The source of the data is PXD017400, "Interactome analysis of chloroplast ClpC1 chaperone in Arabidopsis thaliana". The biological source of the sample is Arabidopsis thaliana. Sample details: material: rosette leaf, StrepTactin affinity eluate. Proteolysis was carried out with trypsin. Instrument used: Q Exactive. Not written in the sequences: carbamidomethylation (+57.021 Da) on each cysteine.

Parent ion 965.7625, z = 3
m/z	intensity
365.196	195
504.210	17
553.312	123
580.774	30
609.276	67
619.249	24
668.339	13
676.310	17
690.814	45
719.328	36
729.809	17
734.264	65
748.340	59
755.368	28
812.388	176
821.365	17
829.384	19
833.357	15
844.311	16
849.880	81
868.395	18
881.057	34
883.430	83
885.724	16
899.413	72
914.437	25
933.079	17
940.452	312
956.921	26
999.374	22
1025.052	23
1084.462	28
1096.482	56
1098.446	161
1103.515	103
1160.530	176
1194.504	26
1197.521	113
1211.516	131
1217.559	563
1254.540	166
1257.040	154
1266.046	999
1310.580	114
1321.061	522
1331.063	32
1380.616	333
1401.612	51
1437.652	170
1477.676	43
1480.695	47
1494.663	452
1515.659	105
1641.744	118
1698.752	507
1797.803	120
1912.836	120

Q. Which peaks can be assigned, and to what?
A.
  553.312 y(4)
  668.339 y(5) +D
  755.368 y(6) +S
  812.388 y(7) +G
  883.430 y(8) +A
  940.452 y(9) +G
  1103.515 y(10) +Y
  1160.530 y(11) +G
  580.774 y(11)++
  1217.559 y(12) +G
  609.276 y(12)++
  1380.616 y(13) +Y
  690.814 y(13)++
  1437.652 y(14) +G
  719.328 y(14)++
  1494.663 y(15) +G
  1641.744 y(16) +F
  821.365 y(16)++
  1698.752 y(17) +G
  849.880 y(17)++
  1797.803 y(18) +V
  899.413 y(18)++
  1912.836 y(19) +D
  956.921 y(19)++
  1266.046 y(24)++
  365.196 b(3) +VHQ
  868.395 b(7)
  1098.446 b(9) +DD
  1197.521 b(10) +V
  1254.540 b(11) +G
  1401.612 b(12) +F
  729.809 b(13)++ +G
  1515.659 b(14) +G
  1257.040 y(24)-H2O++
  1321.061 y(25)-H2O++
  504.210 PNYE internal
  734.264 PNYEDD internal

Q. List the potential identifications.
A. VHQPNYEDDVGFGGYGGYGAGSDYKSR (confidence 99%)

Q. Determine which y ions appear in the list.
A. y4, y5, y6, y7, y8, y9, y10, y11, y12, y13, y14, y15, y16, y17, y18, y19 and y24.

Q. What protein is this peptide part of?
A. Oleosin 20.3 kDa (OL2, Q42431), residues 19 to 45.

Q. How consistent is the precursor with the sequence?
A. The error is +4.3 ppm relative to the theoretical m/z of 965.7583.

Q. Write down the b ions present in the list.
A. b3, b7, b9, b10, b11, b12, b13 and b14.